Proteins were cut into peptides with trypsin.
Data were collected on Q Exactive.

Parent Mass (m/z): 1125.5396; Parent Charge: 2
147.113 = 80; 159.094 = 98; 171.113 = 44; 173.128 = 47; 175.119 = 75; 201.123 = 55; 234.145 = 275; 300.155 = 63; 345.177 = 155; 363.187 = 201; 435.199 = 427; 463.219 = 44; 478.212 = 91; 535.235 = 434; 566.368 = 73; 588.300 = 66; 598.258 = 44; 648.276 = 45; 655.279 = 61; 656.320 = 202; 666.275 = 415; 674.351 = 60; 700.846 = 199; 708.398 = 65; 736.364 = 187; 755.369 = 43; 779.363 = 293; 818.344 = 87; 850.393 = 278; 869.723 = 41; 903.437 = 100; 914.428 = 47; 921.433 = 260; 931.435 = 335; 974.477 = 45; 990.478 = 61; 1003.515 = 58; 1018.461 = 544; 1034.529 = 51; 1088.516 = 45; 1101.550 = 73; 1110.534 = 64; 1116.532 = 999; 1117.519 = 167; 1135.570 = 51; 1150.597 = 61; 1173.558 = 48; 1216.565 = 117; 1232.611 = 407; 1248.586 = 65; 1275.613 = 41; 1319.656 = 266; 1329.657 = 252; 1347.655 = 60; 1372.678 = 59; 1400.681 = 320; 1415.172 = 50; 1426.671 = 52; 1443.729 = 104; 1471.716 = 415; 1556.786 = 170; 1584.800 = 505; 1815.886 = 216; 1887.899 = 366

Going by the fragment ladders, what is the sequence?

Converting the precursor at m/z 1125.5396 (2+) to neutral mass gives 2249.065 Da.

y ions: C-terminus first, starting mass water plus a proton (19.018):
y1 147.113: +128.095 = K
y2 234.145: +87.032 = S
y3 363.187: +129.042 = E
y4 478.212: +115.025 = D
y5 535.235: +57.023 = G
y6 666.275: +131.040 = M
y7 779.363: +113.088 = L/I
y8 850.393: +71.030 = A
y9 921.433: +71.040 = A
y10 1034.529: +113.096 = L/I
y11 1135.570: +101.041 = T
y12 1232.611: +97.041 = P
y13 1319.656: +87.045 = S
y(n) 1815.886: +496.230 = an unresolved gap
Subtract the last y ion from the whole peptide (MH+): 434.19 = an unresolved gap

b series from the N-terminal end, starting value H+ (1.007):
b(n) 435.199: +434.192 = an unresolved gap
b(n) 598.258: +163.059 = Y
b(n) 655.279: +57.021 = G
b(n) 818.344: +163.065 = Y
b(n) 931.435: +113.091 = L/I
b(n) 1018.461: +87.026 = S
b(n) 1216.565: +198.104 = a gap (could be P + T, in either order)
b(n) 1329.657: +113.092 = L/I
b(n) 1400.681: +71.024 = A
b(n) 1471.716: +71.035 = A
b(n) 1584.800: +113.084 = L/I
b(n) 1887.899: +303.099 = an unresolved gap
Delta (MH+ - H2O - last b): 344.16 = an unresolved gap

That gives [gap 434.192]YGYLSPTLAALMGDESK; these steps do not settle the rest. Any L could be I.

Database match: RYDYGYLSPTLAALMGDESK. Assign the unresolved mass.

434.192: RYD, 434.191 by calculation
Its calculated mass is 2249.067 Da, and the precursor gives 2249.065.

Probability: 0.99
Peak assignments:
m/z 1116.532: p-H2O^2
m/z 1018.461: b8
m/z 1584.800: b14
m/z 535.235: y5
m/z 435.199: b3
m/z 666.275: y6
m/z 1471.716: b13
m/z 1232.611: y12
m/z 1887.899: b17
m/z 931.435: b7
m/z 1400.681: b12
m/z 779.363: y7
m/z 850.393: y8
m/z 234.145: y2
m/z 1319.656: y13
m/z 921.433: y9
m/z 1329.657: b11
m/z 1815.886: y17
m/z 656.320: b11-H2O^2
m/z 363.187: y3
m/z 700.846: b12^2
m/z 736.364: b13^2
m/z 345.177: y3-H2O
m/z 1216.565: b10
m/z 1443.729: a13
m/z 903.437: y9-H2O
m/z 478.212: y4
m/z 818.344: b6
m/z 147.113: y1
m/z 655.279: b5
m/z 201.123: LS internal
m/z 1034.529: y10
m/z 1135.570: y11
m/z 173.128: LS-CO internal
m/z 648.276: y6-H2O
m/z 598.258: b4